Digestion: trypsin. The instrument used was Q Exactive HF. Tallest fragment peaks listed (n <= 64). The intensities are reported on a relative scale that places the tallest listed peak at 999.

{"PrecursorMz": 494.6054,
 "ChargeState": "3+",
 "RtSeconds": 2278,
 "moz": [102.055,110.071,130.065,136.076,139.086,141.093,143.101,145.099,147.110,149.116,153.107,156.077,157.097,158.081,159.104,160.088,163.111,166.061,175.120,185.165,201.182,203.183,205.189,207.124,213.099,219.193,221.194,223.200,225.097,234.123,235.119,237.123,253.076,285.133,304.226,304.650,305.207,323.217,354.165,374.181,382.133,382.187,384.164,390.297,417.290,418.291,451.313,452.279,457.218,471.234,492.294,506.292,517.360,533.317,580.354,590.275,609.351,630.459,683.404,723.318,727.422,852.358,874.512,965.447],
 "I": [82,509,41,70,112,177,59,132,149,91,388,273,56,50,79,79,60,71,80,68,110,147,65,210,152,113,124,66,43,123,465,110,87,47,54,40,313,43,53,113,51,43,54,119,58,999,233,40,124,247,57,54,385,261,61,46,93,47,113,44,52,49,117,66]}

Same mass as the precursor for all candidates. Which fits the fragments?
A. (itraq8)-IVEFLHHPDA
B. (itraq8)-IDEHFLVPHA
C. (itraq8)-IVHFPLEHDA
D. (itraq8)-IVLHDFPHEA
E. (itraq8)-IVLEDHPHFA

Best fit: E
Matched b and y ions by option: 3 for A, 2 for B, 3 for C, 5 for D and 12 for E.

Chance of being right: 99%
Ions assigned:
418.291 b(1)
110.071 imm. H
517.360 b(2)
471.234 y(4)
390.297 a(1)
874.512 b(5)
374.181 y(3)
237.123 y(2)
102.055 imm. E
965.447 y(8)
506.292 b(6)++
382.133 int(EDH)
852.358 y(7)
630.459 b(3)
723.318 y(6)
382.187 int(PHF)
304.650 y(5)++